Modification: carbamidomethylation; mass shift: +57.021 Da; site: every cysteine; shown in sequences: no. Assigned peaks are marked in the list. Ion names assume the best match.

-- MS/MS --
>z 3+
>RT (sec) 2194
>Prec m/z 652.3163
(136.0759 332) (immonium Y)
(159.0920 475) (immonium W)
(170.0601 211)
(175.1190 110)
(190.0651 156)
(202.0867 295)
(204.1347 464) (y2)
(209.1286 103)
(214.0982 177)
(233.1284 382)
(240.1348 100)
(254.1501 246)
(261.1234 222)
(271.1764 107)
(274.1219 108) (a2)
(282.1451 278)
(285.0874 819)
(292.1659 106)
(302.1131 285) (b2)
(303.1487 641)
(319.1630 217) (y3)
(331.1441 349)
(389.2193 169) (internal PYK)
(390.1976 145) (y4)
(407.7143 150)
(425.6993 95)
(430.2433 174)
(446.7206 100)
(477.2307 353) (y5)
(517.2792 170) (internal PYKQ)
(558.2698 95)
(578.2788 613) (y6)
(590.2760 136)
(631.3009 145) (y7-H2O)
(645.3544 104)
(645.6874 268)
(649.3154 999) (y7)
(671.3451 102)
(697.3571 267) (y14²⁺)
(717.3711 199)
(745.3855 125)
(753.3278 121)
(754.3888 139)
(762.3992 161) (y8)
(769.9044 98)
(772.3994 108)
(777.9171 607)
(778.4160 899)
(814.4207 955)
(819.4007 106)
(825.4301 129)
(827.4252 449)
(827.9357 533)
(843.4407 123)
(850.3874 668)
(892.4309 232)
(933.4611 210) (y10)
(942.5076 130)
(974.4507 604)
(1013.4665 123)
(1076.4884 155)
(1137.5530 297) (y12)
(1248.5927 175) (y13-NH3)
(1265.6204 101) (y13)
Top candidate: WDPYKQGFGNIATSADGK, probability 0.99
Modifications: none; Chemical formula: C88H127N23O28; Mass error: +2.5 ppm; Bond coverage: 12 of 17; Residues whose order the peaks leave open: W1-D2, P3-Y4, G7-F8, G9-N10, G17-K18

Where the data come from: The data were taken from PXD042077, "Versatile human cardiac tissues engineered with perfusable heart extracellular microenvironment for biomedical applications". The biological source of the sample is Sus scrofa domesticus. Recorded for this sample: material: decellularized heart extracellular matrix hydrogel. For digestion, trypsin was used. Data were collected with HCD fragmentation on Q Exactive HF.